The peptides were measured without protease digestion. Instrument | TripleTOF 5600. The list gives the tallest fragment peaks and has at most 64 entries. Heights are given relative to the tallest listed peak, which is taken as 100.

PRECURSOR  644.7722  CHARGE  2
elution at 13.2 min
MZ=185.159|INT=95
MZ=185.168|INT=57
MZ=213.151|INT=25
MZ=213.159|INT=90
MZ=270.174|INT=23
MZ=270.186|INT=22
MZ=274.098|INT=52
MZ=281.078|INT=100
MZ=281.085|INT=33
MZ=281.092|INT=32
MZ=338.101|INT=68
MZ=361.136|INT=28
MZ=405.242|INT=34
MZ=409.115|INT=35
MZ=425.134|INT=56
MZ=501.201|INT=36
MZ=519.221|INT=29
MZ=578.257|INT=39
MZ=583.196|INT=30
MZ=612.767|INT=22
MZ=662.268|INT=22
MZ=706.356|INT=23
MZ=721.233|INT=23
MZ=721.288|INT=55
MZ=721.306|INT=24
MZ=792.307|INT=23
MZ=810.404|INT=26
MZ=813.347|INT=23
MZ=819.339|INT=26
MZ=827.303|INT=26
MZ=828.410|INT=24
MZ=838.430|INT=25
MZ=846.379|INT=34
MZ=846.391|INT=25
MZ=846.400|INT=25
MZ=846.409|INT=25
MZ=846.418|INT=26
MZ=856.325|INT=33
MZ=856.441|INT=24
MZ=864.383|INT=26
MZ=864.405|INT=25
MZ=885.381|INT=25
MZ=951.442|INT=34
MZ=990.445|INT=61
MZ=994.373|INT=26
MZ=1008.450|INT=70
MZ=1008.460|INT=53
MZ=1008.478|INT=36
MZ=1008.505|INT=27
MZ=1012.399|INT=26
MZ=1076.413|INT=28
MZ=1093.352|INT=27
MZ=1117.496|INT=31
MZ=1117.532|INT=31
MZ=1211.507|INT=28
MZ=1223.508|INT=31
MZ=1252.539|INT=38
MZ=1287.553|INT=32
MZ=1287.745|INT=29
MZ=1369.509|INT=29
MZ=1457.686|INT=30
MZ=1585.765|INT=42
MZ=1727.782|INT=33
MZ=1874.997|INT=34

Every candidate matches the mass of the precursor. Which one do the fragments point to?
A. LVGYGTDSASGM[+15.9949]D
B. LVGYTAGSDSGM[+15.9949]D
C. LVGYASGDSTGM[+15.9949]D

The answer is A, LVGYGTDSASGM[+15.9949]D.

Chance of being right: 0.99
Ion assignments:
185.17	a2
213.16	b2
270.19	b3
274.10	y3-CH4SO
281.08	y2
338.10	y3
361.14	y4-CH4SO
425.13	y4
583.20	y6
612.77	p-CH4SO(2+)
706.36	b7
792.31	y9-CH4SO
846.40	b9-H2O
856.33	y9
864.41	b9
951.44	b10
990.45	b11-H2O
1008.46	b11
1076.41	y11